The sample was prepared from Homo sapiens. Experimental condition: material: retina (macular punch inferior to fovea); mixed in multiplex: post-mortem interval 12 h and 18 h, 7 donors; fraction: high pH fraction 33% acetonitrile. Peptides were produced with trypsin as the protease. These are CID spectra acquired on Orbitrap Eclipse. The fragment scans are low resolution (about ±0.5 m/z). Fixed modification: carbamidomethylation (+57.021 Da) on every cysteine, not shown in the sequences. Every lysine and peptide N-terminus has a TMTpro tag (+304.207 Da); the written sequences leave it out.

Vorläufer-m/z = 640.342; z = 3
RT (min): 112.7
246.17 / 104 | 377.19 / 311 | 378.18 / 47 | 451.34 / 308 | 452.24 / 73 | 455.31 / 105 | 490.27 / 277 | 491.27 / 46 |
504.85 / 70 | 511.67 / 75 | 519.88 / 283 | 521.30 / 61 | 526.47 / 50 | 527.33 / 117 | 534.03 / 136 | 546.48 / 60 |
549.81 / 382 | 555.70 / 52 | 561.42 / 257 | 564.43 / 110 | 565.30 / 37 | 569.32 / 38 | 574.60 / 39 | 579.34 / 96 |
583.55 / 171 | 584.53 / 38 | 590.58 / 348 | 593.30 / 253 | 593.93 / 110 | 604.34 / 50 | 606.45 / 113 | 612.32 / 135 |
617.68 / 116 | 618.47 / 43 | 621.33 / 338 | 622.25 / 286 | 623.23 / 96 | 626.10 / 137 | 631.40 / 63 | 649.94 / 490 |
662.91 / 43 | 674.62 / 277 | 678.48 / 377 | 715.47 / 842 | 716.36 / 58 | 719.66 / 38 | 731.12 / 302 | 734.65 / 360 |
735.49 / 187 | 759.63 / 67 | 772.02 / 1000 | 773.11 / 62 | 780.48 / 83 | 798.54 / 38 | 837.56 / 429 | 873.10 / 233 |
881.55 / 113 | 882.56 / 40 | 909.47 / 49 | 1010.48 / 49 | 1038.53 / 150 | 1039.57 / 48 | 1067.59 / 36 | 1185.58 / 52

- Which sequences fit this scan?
  QLSFEEFIMLMAR
Confidence in the match: confident, 99%

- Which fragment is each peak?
  246.17	y2
377.19	y3
378.18	y3 13C
455.31	b5++
490.27	y4
491.27	y4 13C
519.88	b6++
546.48	b2
561.42	y9-H2O++
593.30	b7++
604.34	y5-NH3
621.33	y5
649.94	b8++
678.48	y11-H2O++
715.47	b9++
772.02	b10++
780.48	b4
837.56	b11++
873.10	b12++
881.55	y7
882.56	y7 13C
909.47	b5
1010.48	y8
1038.53	b6
1039.57	b6 13C
1185.58	b7

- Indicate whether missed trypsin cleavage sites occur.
  None present.

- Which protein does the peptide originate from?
  Protein S100-A9 (S100A9, P06702), residues 73 to 85.